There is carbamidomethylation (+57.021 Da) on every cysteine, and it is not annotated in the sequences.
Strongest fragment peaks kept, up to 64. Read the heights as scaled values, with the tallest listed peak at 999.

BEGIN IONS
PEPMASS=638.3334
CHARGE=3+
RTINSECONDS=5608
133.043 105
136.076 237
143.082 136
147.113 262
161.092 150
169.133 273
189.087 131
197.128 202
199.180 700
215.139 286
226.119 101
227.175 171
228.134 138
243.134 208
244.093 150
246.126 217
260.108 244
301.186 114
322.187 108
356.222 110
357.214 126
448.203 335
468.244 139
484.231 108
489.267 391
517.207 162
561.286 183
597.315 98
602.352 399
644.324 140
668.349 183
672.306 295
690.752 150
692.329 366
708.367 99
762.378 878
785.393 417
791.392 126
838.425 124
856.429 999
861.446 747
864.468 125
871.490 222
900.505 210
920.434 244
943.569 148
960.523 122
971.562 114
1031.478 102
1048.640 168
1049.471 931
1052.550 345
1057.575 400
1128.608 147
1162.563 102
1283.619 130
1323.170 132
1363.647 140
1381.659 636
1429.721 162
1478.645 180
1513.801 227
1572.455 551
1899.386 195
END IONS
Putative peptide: STFQAHLAPVVCIDQVK, probability 99%
PTMs: only the fixed ones
Theoretical neutral mass: 1911.9877 Da
Precursor error: -4.9 ppm
Intensity explained: 40%
Bonds covered: 10 of 16
Protein: Protein IMPACT (Impact, Q5GFD9)
Neutral mass: 1911.978 Da
Assignments: b8 856.429, y6 762.378, y7 861.446, b7 785.393, y9 1057.575, y5 602.352, y4 489.267, b10 1052.550, b6 672.306, y1 147.113, CIDQ internal 517.207, a2 161.092, y10 1128.608, b9-H2O++ 468.244, b2 189.087, y3-NH3 357.214, b8-H2O 838.425, y8 960.523, AHL internal 322.187, FQAH internal 484.231, immonium C(cam) 133.043
Looks chimeric with: LIEEVMIGEDK (2+, m/z 638.33): b2 227.175, y4 448.203, y5 561.286, y6 692.329, y7 791.392, y8 920.434, y10 1162.563

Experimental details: The biological source of the sample is Rattus norvegicus. Peptides were produced with trypsin as the protease. Acquired on Q Exactive.